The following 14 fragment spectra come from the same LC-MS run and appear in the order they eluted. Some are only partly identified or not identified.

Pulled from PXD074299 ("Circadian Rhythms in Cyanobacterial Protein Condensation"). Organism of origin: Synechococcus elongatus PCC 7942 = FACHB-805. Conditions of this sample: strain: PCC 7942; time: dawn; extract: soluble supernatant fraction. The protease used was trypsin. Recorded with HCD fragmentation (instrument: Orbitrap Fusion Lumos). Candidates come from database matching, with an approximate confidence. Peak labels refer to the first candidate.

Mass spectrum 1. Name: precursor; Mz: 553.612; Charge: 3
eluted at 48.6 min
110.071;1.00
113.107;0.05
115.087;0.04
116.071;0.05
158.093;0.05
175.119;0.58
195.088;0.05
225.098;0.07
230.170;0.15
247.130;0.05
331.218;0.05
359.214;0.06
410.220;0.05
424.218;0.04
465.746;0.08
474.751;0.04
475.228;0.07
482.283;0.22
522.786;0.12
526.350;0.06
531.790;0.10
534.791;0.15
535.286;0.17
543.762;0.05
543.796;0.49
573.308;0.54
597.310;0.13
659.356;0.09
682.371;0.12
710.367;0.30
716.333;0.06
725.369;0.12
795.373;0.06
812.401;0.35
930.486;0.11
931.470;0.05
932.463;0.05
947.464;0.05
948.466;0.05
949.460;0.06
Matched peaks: 110.071 [imm H] | 158.093 [y1-NH3] | 175.119 [y1] | 195.088 [int GH] | 225.098 [int HS] | 230.170 [cleaved tag] | 331.218 [a1] | 359.214 [b1] | 424.218 [b5++] | 482.283 [y4] | 543.762 [y9++] | 573.308 [b3] | 597.310 [y5] | 682.371 [a4] | 710.367 [b4] | 725.369 [y6] | 795.373 [y7-NH3] | 812.401 [y7] | 949.460 [y8]
Likeliest peptide: (tmt)-EVDHHSQN(deam)GHLR (99%)
Molecular formula: C66[13C]4H108N23[15N]O23; Protein's organism: Synechococcus elongatus

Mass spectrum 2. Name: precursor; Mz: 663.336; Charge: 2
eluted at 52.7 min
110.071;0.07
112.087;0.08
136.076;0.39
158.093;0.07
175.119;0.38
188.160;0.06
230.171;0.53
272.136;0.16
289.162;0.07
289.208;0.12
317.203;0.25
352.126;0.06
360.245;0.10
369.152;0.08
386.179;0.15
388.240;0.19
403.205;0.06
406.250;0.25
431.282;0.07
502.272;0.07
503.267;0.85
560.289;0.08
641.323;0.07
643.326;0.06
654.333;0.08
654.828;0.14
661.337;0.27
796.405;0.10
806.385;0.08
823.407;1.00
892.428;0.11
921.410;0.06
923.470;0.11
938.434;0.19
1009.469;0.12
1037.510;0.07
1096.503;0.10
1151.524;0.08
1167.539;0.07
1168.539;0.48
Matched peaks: 112.087 [imm R-NH3] | 136.076 [imm Y] | 158.093 [y1-NH3] | 175.119 [y1] | 230.171 [cleaved tag] | 272.136 [y2-NH3] | 289.162 [y2] | 289.208 [a1] | 317.203 [b1] | 360.245 [a2] | 386.179 [y3-NH3] | 388.240 [b2] | 403.205 [y3] | 502.272 [y4] | 503.267 [b3] | 560.289 [b4] | 643.326 [b5-H2O] | 654.333 [prec-H2O++] | 654.828 [prec-NH3++] | 661.337 [b5] | 806.385 [b6-H2O] | 823.407 [y7] | 921.410 [y8-NH3] | 923.470 [b7] | 938.434 [y8] | 1009.469 [y9] | 1037.510 [b8]
Likeliest peptide: (tmt)-SAN(deam)GTYVNNR (99%)
Molecular formula: C52[13C]4H89N16[15N]O20; Protein's organism: Synechococcus elongatus

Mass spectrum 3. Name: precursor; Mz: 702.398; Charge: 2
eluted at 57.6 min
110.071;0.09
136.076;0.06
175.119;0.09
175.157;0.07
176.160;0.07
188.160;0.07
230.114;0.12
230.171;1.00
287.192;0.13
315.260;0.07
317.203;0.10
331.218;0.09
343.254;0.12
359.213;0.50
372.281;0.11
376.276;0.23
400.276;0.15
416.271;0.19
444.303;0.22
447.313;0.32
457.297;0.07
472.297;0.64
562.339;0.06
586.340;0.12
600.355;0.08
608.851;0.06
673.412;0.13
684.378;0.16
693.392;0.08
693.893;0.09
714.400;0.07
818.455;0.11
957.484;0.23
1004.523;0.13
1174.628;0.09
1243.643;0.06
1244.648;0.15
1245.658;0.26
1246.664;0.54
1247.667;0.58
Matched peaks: 230.171 [cleaved tag] | 287.192 [b1] | 372.281 [a2] | 376.276 [y1] | 400.276 [b2] | 447.313 [y2] | 457.297 [b3] | 562.339 [y3] | 586.340 [b4] | 693.392 [prec-H2O++] | 693.893 [prec-NH3++] | 714.400 [b6] | 818.455 [y6] | 957.484 [b8] | 1004.523 [y8]
Likeliest peptide: (tmt)-GLGEGAQN(deam)AK(tmt) (98%)
Molecular formula: C54[13C]8H104N14[15N]2O20; Protein's organism: Synechococcus elongatus

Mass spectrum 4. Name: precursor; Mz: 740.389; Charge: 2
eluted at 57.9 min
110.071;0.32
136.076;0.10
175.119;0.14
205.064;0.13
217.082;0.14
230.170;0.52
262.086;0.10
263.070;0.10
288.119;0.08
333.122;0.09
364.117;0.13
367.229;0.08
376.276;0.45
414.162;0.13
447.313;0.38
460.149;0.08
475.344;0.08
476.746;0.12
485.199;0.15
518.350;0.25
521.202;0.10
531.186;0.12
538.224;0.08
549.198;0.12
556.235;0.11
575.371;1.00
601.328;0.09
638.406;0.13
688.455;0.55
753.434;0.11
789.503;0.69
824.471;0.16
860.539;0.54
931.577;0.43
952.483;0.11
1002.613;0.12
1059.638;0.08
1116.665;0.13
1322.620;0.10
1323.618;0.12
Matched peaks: 205.064 [int M(ox)G] | 217.082 [b2] | 230.170 [cleaved tag] | 262.086 [int M(ox)GG] | 263.070 [int DM(ox)] | 333.122 [int M(ox)GGA] | 364.117 [b3] | 376.276 [y1] | 414.162 [b5-CH4SO] | 447.313 [y2] | 460.149 [b5-H2O] | 485.199 [b6-CH4SO] | 518.350 [y3] | 521.202 [a6] | 531.186 [b6-H2O] | 549.198 [b6] | 556.235 [b7-CH4SO] | 575.371 [y4] | 688.455 [y5] | 789.503 [y6] | 860.539 [y7] | 931.577 [y8] | 1002.613 [y9] | 1059.638 [y10] | 1116.665 [y11]
Likeliest peptide: TDM(ox)GGAAATLGAAK(tmt) (99%)
Molecular formula: C58[13C]4H107N16[15N]O22S

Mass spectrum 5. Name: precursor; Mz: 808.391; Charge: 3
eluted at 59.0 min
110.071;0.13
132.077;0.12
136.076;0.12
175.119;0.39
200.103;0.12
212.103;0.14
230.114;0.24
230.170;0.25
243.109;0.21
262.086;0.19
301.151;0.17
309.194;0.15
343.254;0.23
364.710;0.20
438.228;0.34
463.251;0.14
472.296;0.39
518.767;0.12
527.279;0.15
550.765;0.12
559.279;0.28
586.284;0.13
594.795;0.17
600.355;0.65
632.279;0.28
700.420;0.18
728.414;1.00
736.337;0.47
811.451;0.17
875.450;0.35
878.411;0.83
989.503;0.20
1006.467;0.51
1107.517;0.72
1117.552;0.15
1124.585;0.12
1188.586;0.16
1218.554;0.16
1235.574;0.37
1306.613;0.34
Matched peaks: 175.119 [y1] | 200.103 [int QA] | 212.103 [int QT-H2O] | 230.114 [int QT] | 230.170 [cleaved tag] | 243.109 [int NQ] | 262.086 [int M(ox)N] | 301.151 [int AQT] | 343.254 [b1] | 472.296 [b2] | 600.355 [b3] | 632.279 [y4-NH3] | 700.420 [a4] | 728.414 [b4] | 736.337 [y5] | 811.451 [b5-CH4SO] | 875.450 [b5] | 878.411 [y7] | 1006.467 [y8] | 1107.517 [y9] | 1117.552 [b7] | 1124.585 [b8-CH4SO] | 1188.586 [b8] | 1218.554 [y10-NH3] | 1235.574 [y10] | 1306.613 [y11]
Likeliest peptide: (tmt)-IEQQM(ox)NQAQTQAASW(diox)QQR (85%)
Molecular formula: C96[13C]4H160N31[15N]O36S; Protein's organism: Synechococcus elongatus

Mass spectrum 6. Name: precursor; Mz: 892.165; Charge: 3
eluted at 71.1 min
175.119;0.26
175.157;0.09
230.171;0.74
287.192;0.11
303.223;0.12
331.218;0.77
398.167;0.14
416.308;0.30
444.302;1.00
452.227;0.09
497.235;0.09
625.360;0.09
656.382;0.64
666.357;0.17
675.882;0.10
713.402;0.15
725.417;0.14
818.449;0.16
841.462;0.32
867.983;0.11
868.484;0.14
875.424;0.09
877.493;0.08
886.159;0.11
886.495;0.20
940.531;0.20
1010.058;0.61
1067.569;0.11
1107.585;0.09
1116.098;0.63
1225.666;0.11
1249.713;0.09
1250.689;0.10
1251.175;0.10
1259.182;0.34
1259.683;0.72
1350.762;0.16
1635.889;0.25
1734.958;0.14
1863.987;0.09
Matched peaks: 175.119 [y1] | 230.171 [cleaved tag] | 303.223 [a1] | 331.218 [b1] | 398.167 [int PN(deam)GQ] | 416.308 [a2] | 444.302 [b2] | 452.227 [y3] | 497.235 [int PN(deam)GQV] | 625.360 [y8++] | 656.382 [b4] | 666.357 [y5] | 675.882 [y9++] | 713.402 [b5] | 725.417 [y10++] | 818.449 [y12++] | 841.462 [b6] | 867.983 [y13++] | 868.484 [y13++ isotope] | 875.424 [y7-NH3] | 886.159 [prec-H2O+++] | 886.495 [prec-NH3+++] | 940.531 [b7] | 1010.058 [y16++] | 1067.569 [y17++] | 1107.585 [y18-NH3++] | 1116.098 [y18++] | 1225.666 [b10] | 1249.713 [y8] | 1250.689 [b19++] | 1251.175 [b19++ isotope] | 1350.762 [y9] | 1635.889 [y12] | 1734.958 [y13]
Likeliest peptide: (tmt)-TLPN(deam)GQVVGEVTK(tmt)PETINYR (99%)
Molecular formula: C113[13C]8H198N28[15N]2O37

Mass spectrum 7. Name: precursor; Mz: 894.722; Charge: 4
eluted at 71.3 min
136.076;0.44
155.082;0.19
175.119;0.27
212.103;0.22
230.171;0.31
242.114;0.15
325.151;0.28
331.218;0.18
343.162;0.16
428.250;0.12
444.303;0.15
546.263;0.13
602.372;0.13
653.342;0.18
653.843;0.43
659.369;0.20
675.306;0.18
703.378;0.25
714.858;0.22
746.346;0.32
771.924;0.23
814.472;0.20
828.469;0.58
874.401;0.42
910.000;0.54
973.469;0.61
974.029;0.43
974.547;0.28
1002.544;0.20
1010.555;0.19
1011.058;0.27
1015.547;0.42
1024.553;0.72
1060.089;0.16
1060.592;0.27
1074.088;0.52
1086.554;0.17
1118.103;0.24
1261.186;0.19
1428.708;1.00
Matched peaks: 136.076 [imm Y] | 155.082 [int PG] | 175.119 [y1] | 230.171 [cleaved tag] | 242.114 [int PGS] | 331.218 [b1] | 343.162 [int PGST] | 546.263 [y4] | 602.372 [b4] | 659.369 [b12++] | 675.306 [y5] | 714.858 [y13++] | 746.346 [y6] | 771.924 [b14++] | 828.469 [b15++] | 874.401 [y7] | 910.000 [b16++] | 973.469 [y8] | 974.029 [b17++] | 1024.553 [b18++] | 1074.088 [b19++] | 1086.554 [y9] | 1428.708 [y13]
Likeliest peptide: (tmt)-TVTASGGSSLARPQLYQTVPGSTIVQAEQQDR selected as M+1 (90%)
Molecular formula: C149[13C]4H253N44[15N]O53; Protein's organism: Synechococcus sp.

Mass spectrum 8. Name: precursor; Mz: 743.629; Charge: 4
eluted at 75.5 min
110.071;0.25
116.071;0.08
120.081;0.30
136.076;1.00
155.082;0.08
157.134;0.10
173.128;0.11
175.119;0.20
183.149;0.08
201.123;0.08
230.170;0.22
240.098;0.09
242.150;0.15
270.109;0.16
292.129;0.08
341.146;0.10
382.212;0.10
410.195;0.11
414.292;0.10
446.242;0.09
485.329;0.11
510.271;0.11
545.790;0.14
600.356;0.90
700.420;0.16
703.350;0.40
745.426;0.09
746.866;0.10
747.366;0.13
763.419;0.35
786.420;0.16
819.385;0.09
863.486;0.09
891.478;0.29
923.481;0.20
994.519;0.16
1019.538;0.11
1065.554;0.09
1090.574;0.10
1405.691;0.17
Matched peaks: 110.071 [imm H] | 120.081 [imm F] | 136.076 [imm Y] | 155.082 [int PG] | 175.119 [y1] | 230.170 [cleaved tag] | 242.150 [int LQ] | 270.109 [int PGD] | 292.129 [int YQ] | 341.146 [int PGDA] | 414.292 [b2] | 485.329 [b3] | 600.356 [b4] | 703.350 [y14++] | 746.866 [y15++] | 747.366 [y15++ isotope] | 763.419 [b5] | 786.420 [y7] | 863.486 [a6] | 891.478 [b6] | 923.481 [y8] | 994.519 [y9] | 1019.538 [b7] | 1065.554 [y10] | 1090.574 [b8] | 1405.691 [y14]
Likeliest peptide: (tmt)-AIADYQQALQFSPGDAAAHNNLGNVR selected as M+1 (80%) / (tmt)-AIADYQQALQ(deam)FSPGDAAAHNNLGNVR (5%)
Protein's organism: Synechococcus elongatus

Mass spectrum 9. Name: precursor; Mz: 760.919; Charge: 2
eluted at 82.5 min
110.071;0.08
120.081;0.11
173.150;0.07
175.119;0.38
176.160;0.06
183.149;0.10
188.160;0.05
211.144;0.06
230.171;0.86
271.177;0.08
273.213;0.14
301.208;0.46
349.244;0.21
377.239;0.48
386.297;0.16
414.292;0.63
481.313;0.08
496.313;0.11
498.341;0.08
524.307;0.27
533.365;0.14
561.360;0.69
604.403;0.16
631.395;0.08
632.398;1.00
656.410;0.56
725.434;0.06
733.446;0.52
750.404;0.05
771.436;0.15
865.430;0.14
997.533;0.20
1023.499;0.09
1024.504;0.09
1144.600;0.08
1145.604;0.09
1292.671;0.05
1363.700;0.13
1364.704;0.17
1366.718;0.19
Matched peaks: 120.081 [imm F] | 175.119 [y1] | 230.171 [cleaved tag] | 271.177 [y2-NH3] | 349.244 [a1] | 377.239 [b1] | 481.313 [y4-NH3] | 496.313 [a2] | 498.341 [y4] | 524.307 [b2] | 656.410 [y6] | 750.404 [b4] | 771.436 [y7] | 865.430 [b5] | 997.533 [y9] | 1023.499 [b7] | 1024.504 [b7 isotope] | 1144.600 [y10] | 1145.604 [y10 isotope]
Likeliest peptide: (tmt)-FFPEN(deam)GTPILR (99%)
Molecular formula: C69[13C]4H110N15[15N]O19

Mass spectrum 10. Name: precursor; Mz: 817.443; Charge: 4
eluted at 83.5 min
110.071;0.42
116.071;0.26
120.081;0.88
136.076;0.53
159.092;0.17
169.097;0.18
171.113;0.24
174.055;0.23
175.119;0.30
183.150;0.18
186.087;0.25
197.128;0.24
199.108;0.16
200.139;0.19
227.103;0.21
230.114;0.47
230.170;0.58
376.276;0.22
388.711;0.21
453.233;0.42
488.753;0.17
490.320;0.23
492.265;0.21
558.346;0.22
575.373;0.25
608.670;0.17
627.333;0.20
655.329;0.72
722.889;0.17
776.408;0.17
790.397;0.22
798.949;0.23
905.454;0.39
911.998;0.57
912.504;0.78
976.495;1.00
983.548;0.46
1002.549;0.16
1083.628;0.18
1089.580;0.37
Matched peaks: 110.071 [imm H] | 159.092 [imm W] | 169.097 [int AP] | 171.113 [int VA] | 186.087 [int AN] | 199.108 [int PE-CO] | 227.103 [int PE] | 230.170 [cleaved tag] | 376.276 [y1] | 490.320 [y2] | 558.346 [b4] | 776.408 [b5] | 798.949 [y14++] | 905.454 [b6] | 911.998 [y16++] | 912.504 [y6] | 976.495 [b7] | 983.548 [y7] | 1089.580 [b8]
Likeliest peptide: (tmt)-SVAAW(diox)EAIVANAPEGSTGLVVAHDAVNK(tmt) (40%)

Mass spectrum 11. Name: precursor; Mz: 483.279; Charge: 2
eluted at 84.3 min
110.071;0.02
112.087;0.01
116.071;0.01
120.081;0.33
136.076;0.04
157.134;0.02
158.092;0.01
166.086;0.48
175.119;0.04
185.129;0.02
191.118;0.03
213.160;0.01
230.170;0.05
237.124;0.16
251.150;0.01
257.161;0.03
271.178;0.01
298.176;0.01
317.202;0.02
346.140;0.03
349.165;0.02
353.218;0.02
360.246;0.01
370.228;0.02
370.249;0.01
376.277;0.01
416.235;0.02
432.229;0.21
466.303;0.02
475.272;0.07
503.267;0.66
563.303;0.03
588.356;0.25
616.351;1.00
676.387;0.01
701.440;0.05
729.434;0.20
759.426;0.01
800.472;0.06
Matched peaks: 120.081 [imm F] | 157.134 [int AL-CO] | 166.086 [y1] | 185.129 [int AL] | 230.170 [cleaved tag] | 237.124 [y2] | 317.202 [b1] | 432.229 [b2] | 475.272 [a3] | 503.267 [b3] | 588.356 [a4] | 616.351 [b4] | 701.440 [a5] | 729.434 [b5] | 800.472 [b6]
Likeliest peptide: (tmt)-SDALIAF (99%)
Molecular formula: C42[13C]4H73N8[15N]O13; Protein's organism: Synechococcus elongatus

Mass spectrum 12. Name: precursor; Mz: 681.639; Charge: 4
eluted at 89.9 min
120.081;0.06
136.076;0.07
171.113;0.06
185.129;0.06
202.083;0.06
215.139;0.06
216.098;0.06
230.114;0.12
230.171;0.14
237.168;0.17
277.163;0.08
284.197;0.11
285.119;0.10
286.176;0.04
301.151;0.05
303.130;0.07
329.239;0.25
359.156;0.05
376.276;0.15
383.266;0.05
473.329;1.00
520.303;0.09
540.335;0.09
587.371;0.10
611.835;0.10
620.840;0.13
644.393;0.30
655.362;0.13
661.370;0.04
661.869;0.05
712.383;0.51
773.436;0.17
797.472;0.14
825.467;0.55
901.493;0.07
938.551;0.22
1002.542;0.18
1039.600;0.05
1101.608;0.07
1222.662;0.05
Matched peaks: 171.113 [int GI] | 185.129 [int AL] | 202.083 [int NS] | 215.139 [int IT] | 216.098 [int TN] | 230.114 [int TQ] | 230.171 [cleaved tag] | 237.168 [y2++] | 284.197 [int GII] | 285.119 [int TNS-H2O] | 286.176 [int SVV] | 301.151 [int NSV] | 303.130 [int TNS] | 329.239 [b1] | 359.156 [int TQE] | 376.276 [y1] | 383.266 [int VVAL] | 473.329 [y2] | 540.335 [b3] | 587.371 [y3] | 644.393 [y4] | 655.362 [b4] | 712.383 [b5] | 773.436 [y5] | 797.472 [a6] | 825.467 [b6] | 901.493 [y6] | 938.551 [b7] | 1002.542 [y7] | 1039.600 [b8] | 1101.608 [y8] | 1222.662 [b10-H2O]
Likeliest peptide: (tmt)-VPNN(deam)GIITNSVVALVTQEGNPK(tmt) (95%)
Molecular formula: C114[13C]8H205N29[15N]2O38

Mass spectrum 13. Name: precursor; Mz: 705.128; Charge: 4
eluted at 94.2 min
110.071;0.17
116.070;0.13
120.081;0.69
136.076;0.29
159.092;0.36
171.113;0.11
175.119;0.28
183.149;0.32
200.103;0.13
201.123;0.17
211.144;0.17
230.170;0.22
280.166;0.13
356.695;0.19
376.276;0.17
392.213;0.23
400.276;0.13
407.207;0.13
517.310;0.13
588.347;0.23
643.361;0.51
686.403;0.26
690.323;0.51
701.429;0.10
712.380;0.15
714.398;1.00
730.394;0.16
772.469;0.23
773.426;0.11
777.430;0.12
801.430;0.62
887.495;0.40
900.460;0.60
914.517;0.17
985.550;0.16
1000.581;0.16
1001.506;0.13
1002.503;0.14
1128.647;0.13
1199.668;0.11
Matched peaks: 120.081 [imm F] | 159.092 [imm W] | 171.113 [int VA] | 175.119 [y1] | 183.149 [int PI-CO] | 201.123 [int IS] | 211.144 [int PI] | 230.170 [cleaved tag] | 400.276 [b2] | 407.207 [y3] | 643.361 [b5] | 686.403 [a6] | 690.323 [y6] | 714.398 [b6] | 900.460 [y8] | 1001.506 [y9] | 1002.503 [y9 isotope]
Likeliest peptide: (tmt)-AVEGGAPISFVATWTVTPLPADMTR selected as M+1 (90%)
Molecular formula: C125[13C]4H203N30[15N]O37S; Protein's organism: Synechococcus elongatus

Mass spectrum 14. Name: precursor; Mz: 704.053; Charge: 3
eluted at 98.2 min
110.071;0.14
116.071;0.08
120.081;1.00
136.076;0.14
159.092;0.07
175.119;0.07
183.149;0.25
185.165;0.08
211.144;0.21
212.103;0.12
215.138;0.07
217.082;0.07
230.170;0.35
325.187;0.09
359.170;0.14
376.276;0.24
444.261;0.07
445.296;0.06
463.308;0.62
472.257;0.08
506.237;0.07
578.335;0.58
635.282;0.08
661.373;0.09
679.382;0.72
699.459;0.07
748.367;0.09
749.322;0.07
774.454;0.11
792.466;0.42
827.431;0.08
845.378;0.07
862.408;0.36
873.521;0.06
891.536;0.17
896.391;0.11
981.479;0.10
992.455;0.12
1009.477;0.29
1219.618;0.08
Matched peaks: 120.081 [imm F] | 183.149 [a2] | 211.144 [b2] | 212.103 [int PN] | 215.138 [int LT] | 217.082 [int TD] | 230.170 [cleaved tag] | 325.187 [b3] | 359.170 [int PNF] | 376.276 [y1] | 444.261 [a4] | 445.296 [y2-H2O] | 463.308 [y2] | 472.257 [b4] | 506.237 [int PNFF] | 578.335 [y3] | 635.282 [int PNFFE] | 661.373 [y4-H2O] | 679.382 [y4] | 748.367 [b6] | 749.322 [int PNFFEN] | 774.454 [y5-H2O] | 792.466 [y5] | 845.378 [b7-NH3] | 862.408 [b7] | 873.521 [y6-H2O] | 891.536 [y6] | 981.479 [a8] | 992.455 [b8-NH3] | 1009.477 [b8] | 1219.618 [b10]
Likeliest peptide: LPNFFENFPIVLTDSK(tmt) (99%)
Molecular formula: C98[13C]4H153N20[15N]O27; Protein's organism: Synechococcus elongatus